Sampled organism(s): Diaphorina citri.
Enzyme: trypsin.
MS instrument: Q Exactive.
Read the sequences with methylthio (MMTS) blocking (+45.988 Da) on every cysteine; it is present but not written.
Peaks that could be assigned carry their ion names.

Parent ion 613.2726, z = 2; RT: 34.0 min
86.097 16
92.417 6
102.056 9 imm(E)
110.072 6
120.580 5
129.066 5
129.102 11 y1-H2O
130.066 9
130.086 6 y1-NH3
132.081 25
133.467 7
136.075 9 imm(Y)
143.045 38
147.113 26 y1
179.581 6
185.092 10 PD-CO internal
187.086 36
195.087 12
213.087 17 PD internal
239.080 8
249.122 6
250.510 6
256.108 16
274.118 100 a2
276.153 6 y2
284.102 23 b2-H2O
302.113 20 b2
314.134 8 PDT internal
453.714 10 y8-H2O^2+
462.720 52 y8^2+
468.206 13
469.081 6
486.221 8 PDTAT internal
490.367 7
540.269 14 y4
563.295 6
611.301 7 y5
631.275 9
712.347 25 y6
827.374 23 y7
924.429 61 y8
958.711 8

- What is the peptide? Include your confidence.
  * DWPDTATYEK: confident

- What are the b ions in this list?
  b2.

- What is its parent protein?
  Flightin-like (LOC113472242, A0A3Q0JH59), residues 83 to 92.